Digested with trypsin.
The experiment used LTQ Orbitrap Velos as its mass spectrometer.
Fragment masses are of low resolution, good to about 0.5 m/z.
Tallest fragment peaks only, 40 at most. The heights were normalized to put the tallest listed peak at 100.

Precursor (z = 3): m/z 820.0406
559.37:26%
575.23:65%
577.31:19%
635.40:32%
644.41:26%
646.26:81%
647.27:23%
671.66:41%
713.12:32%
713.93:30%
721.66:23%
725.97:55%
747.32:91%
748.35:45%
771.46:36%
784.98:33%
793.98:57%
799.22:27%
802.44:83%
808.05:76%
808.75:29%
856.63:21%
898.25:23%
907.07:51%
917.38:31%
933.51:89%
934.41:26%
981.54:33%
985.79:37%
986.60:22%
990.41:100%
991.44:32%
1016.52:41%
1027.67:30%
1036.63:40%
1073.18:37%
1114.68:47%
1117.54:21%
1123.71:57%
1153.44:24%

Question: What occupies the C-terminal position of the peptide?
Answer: Arginine [R].

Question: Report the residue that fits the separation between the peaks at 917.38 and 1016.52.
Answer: The peaks are 99.14 apart, matching valine (V) with residue mass 99.07.

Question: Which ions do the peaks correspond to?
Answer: y4 = 575.23; y5 = 646.26; y6 = 747.32; y8 = 990.41; y9 = 1153.44; y9++ = 577.31; y11++ = 671.66; y12++ = 721.66; y13++ = 771.46; y17++ = 1036.63; y19++ = 1123.71; b8 = 917.38; b9 = 1016.52; b10 = 1117.54; b10++ = 559.37; b15++ = 856.63; b16++ = 907.07; b19++ = 1073.18; b13-H2O++ = 725.97; b12-H2O++ or b6 = 644.41; y7 or b17-H2O++ = 933.51; y5 isotope = 647.27; y6 isotope = 748.35; y8 isotope = 991.44

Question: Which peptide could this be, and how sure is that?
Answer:
1) LVSSPC(cam)C(cam)IVTSTYGWTANM(ox)ER(+10), 99%

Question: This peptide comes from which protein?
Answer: Heat shock protein HSP 90-beta (HSP90AB1, P08238), residues 584 to 604.

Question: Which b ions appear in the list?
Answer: b8, b9, b10, b15, b16 and b19.